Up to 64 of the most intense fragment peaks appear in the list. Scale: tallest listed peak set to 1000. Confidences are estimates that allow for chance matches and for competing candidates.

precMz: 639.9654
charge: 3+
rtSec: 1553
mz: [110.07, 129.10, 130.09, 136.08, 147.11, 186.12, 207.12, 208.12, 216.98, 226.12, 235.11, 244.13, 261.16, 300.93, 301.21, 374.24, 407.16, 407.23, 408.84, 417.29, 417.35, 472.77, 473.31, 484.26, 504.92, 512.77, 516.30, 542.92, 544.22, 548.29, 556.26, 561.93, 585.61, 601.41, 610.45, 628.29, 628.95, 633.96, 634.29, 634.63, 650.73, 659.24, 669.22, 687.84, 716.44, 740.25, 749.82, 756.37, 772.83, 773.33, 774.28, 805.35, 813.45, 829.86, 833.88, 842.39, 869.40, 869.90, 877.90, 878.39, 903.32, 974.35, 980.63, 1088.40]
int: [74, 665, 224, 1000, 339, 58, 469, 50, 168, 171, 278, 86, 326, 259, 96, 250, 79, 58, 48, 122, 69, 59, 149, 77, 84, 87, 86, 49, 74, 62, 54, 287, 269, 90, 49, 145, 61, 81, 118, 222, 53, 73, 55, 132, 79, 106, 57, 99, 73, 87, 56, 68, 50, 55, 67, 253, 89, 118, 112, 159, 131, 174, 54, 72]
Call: YAGDHDDEANNDKVLNK
P(correct): 99%
PTMs: none; Theoretical neutral mass: 1916.8500 Da; Error: +12.7 ppm; Intensity explained: 76%; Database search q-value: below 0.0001; Precursor neutral mass: 1916.874 Da; Stretches of unproven order: G3-D4
Peaks accounted for:
- 147.11: y1 +K
- 261.16: y2 +N
- 374.24: y3 +L
- 473.31: y4 +V
- 601.41: y5 +K
- 301.21: y5++
- 716.44: y6 +D
- 472.77: y8++ +NN
- 687.84: y12++
- 756.37: y13++ +H
- 842.39: y15++ +GD
- 561.93: y15+++
- 877.90: y16++ +A
- 585.61: y16+++
- 235.11: b2 +YA
- 407.16: b4 +GD
- 544.22: b5 +H
- 659.24: b6 +D
- 774.28: b7 +D
- 903.32: b8 +E
- 974.35: b9 +A
- 1088.40: b10 +N
- 772.83: b14++
- 129.10: y1-H2O
- 130.09: y1-NH3
- 244.13: y2-NH3
- 813.45: y7-NH3
- 407.23: y7-NH3++
- 805.35: y14-NH3++
- 833.88: y15-NH3++
- 869.40: y16-NH3++
- 650.73: b12-NH3++
- 207.12: a2
- 633.96: precursor-H2O+++
- 634.29: precursor-NH3+++
- 110.07: immonium H
- 136.08: immonium Y
- 634.63: precursor-NH3+++ iso1
- 773.33: b14++ iso1
- 869.90: y16-NH3++ iso1

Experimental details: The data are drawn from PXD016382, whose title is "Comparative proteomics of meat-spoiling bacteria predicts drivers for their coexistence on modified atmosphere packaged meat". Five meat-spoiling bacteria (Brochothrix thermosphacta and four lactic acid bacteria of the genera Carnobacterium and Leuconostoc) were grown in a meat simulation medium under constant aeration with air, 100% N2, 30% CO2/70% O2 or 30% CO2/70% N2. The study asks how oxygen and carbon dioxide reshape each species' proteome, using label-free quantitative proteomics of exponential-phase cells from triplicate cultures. The sample: material: bacterial cells; medium: meat simulation medium; time: exponential growth phase. The enzyme used for digestion was trypsin. Run on Q Exactive HF-X, fragmented with HCD.